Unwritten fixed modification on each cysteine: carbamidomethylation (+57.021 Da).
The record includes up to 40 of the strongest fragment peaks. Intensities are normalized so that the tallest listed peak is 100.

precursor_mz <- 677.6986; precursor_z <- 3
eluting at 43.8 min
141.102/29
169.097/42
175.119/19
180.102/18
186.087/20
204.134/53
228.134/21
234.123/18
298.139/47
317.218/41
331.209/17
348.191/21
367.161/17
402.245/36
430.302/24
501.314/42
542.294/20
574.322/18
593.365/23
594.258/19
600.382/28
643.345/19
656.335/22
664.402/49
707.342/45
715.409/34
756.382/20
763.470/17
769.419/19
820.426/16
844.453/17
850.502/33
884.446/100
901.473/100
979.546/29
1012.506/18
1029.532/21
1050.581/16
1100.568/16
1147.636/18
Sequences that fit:
- GAGEKVNLDPAESVAYLIGK, 0.99
Molecular formula: C90H147N23O30
Precursor mass error: +2.7 ppm
Bond coverage: 14 of 19
Protein's organism: Roseburia intestinalis
Neutral mass: 2030.074 Da
Explained peaks:
* 141.102 = int(PA-CO)
* 169.097 = int(PA)
* 186.087 = b(3)
* 204.134 = y(2)
* 228.134 = int(NL)
* 298.139 = int(PAE)
* 317.218 = y(3)
* 348.191 = int(AYL)
* 430.302 = y(4)
* 542.294 = b(6)
* 574.322 = y(11)(2+)
* 593.365 = y(5)
* 656.335 = b(7)
* 664.402 = y(6)
* 763.470 = y(7)
* 769.419 = b(8)
* 850.502 = y(8)
* 884.446 = b(9)
* 979.546 = y(9)
* 1050.581 = y(10)
* 1147.636 = y(11)
Probable second peptide in the scan: LM(+15.99)GEFLINAQGEDVVAGVR/3 at m/z 678.68, with y(1) 175.119, y(3) 331.209, y(4) 402.245, y(5) 501.314, b(5) 594.258, y(6) 600.382, b(6) 707.342, y(7) 715.409, b(7) 820.426, y(8) 844.453, y(9) 901.473, y(10) 1029.532, y(11) 1100.568

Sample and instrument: The analysed material came from Roseburia intestinalis L1-82. Experimental condition: strain: L1-82; genome: PRJNA30005; medium: YCFA with 0.5% glucose; time: mid-exponential phase. Proteolysis: trypsin. Which instrument and fragmentation? Q Exactive and HCD.